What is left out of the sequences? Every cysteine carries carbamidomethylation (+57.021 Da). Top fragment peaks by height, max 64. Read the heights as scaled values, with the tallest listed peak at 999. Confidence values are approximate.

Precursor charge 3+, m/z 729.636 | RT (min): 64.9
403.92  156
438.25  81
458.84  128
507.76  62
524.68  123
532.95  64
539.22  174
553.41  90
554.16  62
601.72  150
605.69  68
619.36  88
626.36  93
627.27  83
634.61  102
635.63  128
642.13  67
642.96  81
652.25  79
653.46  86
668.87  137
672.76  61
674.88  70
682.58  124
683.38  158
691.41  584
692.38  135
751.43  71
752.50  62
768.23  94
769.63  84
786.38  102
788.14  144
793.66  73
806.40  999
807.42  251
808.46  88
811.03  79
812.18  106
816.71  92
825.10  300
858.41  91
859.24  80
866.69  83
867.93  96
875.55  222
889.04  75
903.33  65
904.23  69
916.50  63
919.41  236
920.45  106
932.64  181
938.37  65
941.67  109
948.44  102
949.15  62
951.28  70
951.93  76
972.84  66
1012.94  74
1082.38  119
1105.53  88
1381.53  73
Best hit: no peptide assigned
Precursor neutral mass: 2185.886 Da

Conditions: The material is from Homo sapiens. The sample: material: blood plasma, immunodepleted of 14 abundant proteins. Digestion enzyme: trypsin. The instrument was LTQ Orbitrap Elite, and the fragmentation method was CID. Fragments were measured at unit resolution, so match them within 0.5 m/z.